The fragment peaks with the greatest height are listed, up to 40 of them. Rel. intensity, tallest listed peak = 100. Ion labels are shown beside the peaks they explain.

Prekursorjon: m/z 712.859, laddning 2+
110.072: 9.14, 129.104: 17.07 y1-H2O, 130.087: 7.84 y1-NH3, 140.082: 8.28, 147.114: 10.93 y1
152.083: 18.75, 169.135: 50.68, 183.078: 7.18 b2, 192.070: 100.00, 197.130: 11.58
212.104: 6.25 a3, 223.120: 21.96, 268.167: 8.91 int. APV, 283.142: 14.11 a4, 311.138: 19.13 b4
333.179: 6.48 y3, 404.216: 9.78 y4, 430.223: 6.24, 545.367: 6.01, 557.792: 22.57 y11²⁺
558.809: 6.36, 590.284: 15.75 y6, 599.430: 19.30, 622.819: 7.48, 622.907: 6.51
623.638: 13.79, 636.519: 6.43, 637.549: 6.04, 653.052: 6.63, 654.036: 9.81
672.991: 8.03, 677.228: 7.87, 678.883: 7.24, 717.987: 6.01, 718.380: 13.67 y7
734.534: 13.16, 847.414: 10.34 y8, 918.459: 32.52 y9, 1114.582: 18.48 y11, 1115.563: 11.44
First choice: (-17.03)-QAGAPVAEKGEAGEK
Confidence: secure, 99%
Could also be: n/a
Chemical formula: C60H97N17O23 | Explained intensity: 37% | Bond coverage: 9 of 14 | Taxon: Mycolicibacterium smegmatis | Measured neutral mass: 1423.703 Da | Order not fixed by the main ion series: Q1-A2, G3-A4, P5-V6, G10-E11, G13-E14

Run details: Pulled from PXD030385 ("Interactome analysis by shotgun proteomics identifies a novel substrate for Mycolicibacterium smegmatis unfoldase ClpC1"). Biological source: Mycolicibacterium smegmatis MC2 155. Sample details: strain: MC2155; treatment: anti-FLAG co-immunoprecipitation. Protease used: trypsin. MS used: Q Exactive.